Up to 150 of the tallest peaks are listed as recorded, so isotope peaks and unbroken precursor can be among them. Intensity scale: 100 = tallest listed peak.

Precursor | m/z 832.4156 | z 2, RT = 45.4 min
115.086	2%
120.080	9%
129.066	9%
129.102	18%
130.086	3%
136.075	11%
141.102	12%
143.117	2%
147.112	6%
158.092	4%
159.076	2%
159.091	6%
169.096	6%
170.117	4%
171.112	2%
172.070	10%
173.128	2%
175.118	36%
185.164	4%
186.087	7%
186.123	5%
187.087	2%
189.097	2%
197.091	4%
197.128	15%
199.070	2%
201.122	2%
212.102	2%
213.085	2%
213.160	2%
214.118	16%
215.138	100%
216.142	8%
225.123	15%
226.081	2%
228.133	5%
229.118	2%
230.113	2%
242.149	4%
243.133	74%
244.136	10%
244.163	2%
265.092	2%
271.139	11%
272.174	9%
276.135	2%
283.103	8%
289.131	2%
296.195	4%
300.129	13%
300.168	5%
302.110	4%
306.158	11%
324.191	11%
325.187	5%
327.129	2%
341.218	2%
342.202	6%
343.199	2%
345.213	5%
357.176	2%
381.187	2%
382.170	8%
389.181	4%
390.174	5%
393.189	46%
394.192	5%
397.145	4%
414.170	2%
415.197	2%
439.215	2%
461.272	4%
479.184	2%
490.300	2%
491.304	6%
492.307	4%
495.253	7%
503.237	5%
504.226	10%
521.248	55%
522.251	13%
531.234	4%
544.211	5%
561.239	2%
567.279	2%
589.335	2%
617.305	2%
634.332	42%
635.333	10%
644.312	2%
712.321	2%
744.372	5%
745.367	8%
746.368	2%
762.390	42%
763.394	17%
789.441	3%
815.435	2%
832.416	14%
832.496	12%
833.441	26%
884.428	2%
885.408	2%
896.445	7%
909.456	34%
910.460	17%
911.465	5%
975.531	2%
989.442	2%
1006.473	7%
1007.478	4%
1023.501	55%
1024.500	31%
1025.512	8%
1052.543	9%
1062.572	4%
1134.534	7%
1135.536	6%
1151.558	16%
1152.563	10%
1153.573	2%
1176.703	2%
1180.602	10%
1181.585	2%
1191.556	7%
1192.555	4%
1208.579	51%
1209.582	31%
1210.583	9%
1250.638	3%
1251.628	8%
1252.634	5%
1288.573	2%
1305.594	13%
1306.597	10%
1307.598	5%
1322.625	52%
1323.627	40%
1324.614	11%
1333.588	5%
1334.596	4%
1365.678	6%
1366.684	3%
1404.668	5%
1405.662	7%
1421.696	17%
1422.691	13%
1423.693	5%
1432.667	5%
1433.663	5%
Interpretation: EIVNGQNFQIQSMR, probability 99%
Modifications: none
Chemical formula: C70H114N22O23S
Calculated monoisotopic mass: 1662.8148 Da
Intensity explained: 75%
Bond coverage: 12 of 13
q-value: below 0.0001
From protein: DUF305 domain-containing protein (PTTT1_LOCUS18377, A0A8J9T428)
Taxon: Phaeodactylum tricornutum
Order not fixed by the main ion series: E1-I2
Peaks accounted for:
| m/z | ion |
|---|---|
| 175.118 | y1 +R |
| 306.158 | y2 +M |
| 393.189 | y3 +S |
| 521.248 | y4 +Q |
| 634.332 | y5 +I |
| 762.390 | y6 +Q |
| 909.456 | y7 +F |
| 1023.501 | y8 +N |
| 1151.558 | y9 +Q |
| 1208.579 | y10 +G |
| 1322.625 | y11 +N |
| 1421.696 | y12 +V |
| 243.133 | b2 +EI |
| 342.202 | b3 +V |
| 158.092 | y1-NH3 |
| 289.131 | y2-NH3 |
| 503.237 | y4-H2O |
| 504.226 | y4-NH3 |
| 617.305 | y5-NH3 |
| 744.372 | y6-H2O |
| 745.367 | y6-NH3 |
| 1006.473 | y8-NH3 |
| 1134.534 | y9-NH3 |
| 567.279 | y9-H2O++ |
| 1191.556 | y10-NH3 |
| 1305.594 | y11-NH3 |
| 1404.668 | y12-NH3 |
| 225.123 | b2-H2O |
| 324.191 | b3-H2O |
| 439.215 | b4-NH3 |
| 495.253 | b5-H2O |
| 884.428 | b8-H2O |
| 885.408 | b8-NH3 |
| 215.138 | a2 |
| 832.416 | prec++ |
| 172.070 | internal NG |
| 185.164 | internal IV-CO |
| 186.087 | internal GQ |
| 186.123 | internal VN-CO |
| 213.160 | internal IV |
| 214.118 | internal VN |
| 242.149 | internal QI |
| 271.139 | internal VNG |
| 276.135 | internal FQ |
| 300.129 | internal NGQ |
| 390.174 | internal QNF |
| 414.170 | internal NGQN |
| 120.080 | immonium F |
| 216.142 | a2 isotope |
| 244.136 | b2 isotope |
| 394.192 | y3 isotope |
| 522.251 | y4 isotope |
| 635.333 | y5 isotope |
| 746.368 | y6-NH3 isotope |
| 763.394 | y6 isotope |
| 910.460 | y7 isotope |
| 911.465 | y7 2nd isotope |
| 1007.478 | y8-NH3 isotope |
| 1024.500 | y8 isotope |
| 1025.512 | y8 2nd isotope |
| 1135.536 | y9-NH3 isotope |
| 1152.563 | y9 isotope |
| 1153.573 | y9 2nd isotope |
| 1192.555 | y10-NH3 isotope |
| 1209.582 | y10 isotope |
| 1210.583 | y10 2nd isotope |
| 1306.597 | y11-NH3 isotope |
| 1307.598 | y11-NH3 2nd isotope |
| 1323.627 | y11 isotope |
| 1405.662 | y12-NH3 isotope |
| 1422.691 | y12 isotope |
| 1423.693 | y12 2nd isotope |

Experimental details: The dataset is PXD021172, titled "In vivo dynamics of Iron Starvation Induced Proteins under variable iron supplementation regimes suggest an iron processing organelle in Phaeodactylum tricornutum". Sample origin: Phaeodactylum tricornutum. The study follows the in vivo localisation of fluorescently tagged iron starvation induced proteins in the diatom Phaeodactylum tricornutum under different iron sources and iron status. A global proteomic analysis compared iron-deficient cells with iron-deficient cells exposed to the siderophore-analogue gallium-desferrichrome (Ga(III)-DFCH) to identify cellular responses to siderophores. Experimental condition: material: cells. Enzymatic digestion was performed using trypsin. Recorded on Q Exactive Plus.